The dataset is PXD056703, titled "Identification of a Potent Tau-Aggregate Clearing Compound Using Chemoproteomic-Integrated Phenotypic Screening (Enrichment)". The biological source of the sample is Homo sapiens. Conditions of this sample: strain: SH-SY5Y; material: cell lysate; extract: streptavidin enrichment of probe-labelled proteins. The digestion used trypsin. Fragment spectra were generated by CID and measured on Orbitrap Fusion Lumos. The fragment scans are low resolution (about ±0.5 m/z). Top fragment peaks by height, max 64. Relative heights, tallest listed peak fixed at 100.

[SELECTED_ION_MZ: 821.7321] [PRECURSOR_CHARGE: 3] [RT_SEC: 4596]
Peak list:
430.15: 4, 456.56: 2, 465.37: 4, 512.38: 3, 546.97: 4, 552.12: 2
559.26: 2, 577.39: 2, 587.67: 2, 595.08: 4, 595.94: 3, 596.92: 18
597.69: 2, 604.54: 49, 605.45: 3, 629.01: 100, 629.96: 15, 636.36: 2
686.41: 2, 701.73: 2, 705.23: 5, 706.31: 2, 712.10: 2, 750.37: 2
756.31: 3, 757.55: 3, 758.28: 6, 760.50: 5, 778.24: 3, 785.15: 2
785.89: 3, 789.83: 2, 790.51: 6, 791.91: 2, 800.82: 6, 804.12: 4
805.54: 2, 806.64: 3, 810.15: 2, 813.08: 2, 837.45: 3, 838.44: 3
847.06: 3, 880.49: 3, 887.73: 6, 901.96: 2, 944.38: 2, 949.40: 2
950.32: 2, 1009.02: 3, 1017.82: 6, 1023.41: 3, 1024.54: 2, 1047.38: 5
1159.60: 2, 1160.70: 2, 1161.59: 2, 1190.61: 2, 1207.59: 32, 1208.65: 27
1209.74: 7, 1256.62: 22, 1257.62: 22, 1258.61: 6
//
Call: SPWSNK(+229.16)YDPPLEDGAM(+15.99)PSAR
Estimated confidence: 99%
Modified residues: a TMT 6/10/11-plex tag on K6 and oxidation on M16 | Precursor error: +0.2 ppm | Bonds covered: 5 of 19 | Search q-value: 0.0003 | Protein match: F-actin-capping protein subunit beta (CAPZB, P47756) | Position in protein: 73-92 | Species: Homo sapiens | Order not shown by the fragments: S1-Y7, P10-L11, E12-D13, G14-R20
Peak assignments: 705.23 is y7; 949.40 is y9; 1159.60 is y11; 1256.62 is y12; 629.01 is y12++; 686.41 is y13++; 1207.59 is b8; 604.54 is b8++; 559.26 is y5-H2O; 706.31 is y7 iso1; 1160.70 is y11 iso1; 1208.65 is b8 iso1